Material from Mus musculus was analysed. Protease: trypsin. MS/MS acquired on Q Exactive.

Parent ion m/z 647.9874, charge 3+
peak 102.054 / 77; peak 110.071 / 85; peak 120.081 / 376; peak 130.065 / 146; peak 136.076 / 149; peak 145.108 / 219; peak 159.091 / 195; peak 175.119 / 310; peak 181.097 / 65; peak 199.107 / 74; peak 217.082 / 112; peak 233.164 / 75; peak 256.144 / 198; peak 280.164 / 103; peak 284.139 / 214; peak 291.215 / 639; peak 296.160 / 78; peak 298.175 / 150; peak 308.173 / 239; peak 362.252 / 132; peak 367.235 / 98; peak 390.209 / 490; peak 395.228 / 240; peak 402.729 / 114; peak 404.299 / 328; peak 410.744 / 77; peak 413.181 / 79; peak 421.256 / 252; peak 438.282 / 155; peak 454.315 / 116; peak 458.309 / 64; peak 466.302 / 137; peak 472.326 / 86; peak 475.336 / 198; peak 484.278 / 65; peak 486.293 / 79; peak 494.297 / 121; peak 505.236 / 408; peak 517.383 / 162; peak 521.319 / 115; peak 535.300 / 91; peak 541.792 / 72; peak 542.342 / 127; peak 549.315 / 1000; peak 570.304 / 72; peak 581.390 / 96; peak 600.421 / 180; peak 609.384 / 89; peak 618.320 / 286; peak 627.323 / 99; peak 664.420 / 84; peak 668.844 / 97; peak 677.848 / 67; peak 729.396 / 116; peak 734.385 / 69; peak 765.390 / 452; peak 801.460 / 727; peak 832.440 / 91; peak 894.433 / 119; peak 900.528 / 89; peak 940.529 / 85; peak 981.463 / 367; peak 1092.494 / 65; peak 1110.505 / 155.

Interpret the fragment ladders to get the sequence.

Given a precursor m/z of 647.9874 and a charge of 3+, the neutral mass equals 1940.940 Da.

From a start of water plus a proton (19.018), the y ions read from the C-terminal end:
y1 175.119: +156.101 = R
y3 390.209: +215.090 = maybe N + T, or Q + S; order not shown
y4 505.236: +115.027 = D
y5 618.320: +113.084 = L/I
y6 765.390: +147.070 = F
y7 894.433: +129.043 = E
y8 981.463: +87.030 = S
y9 1110.505: +129.042 = E
Going from the last y ion to the whole peptide (MH+): 831.44 = residues left unassigned

Stepping through the b ions from the N-terminus, beginning from a proton (1.007):
b1 308.173: +307.166 = Y with the terminal +144.10
b2 421.256: +113.083 = L/I
b3 549.315: +128.059 = Q
b5 832.440: +283.125 = maybe P + W; order not shown

That gives (itraq4)-YLQ[gap 283.125]ESEFLD[gap 215.090]R; these steps do not settle the rest. Read L as L or I.

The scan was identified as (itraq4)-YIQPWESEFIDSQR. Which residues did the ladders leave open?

283.125 = PW (calculated 283.132)
215.090 = SQ (calculated 215.091)
Calculated mass 1940.939 Da; observed 1940.940 Da.

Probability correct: 99%
Peak identities:
549.315,b3
390.209,y3
765.390,y6
505.236,y4
120.081,F immonium
981.463,y8
175.119,y1
618.320,y5
421.256,b2
308.173,b1
145.108,cleaved tag
284.139,int PW
256.144,int PW-CO
159.091,W immonium
1110.505,y9
136.076,Y immonium
894.433,y7
521.319,a3
217.082,int ES
832.440,b5
413.181,int PWE
102.054,E immonium
1092.494,y9-H2O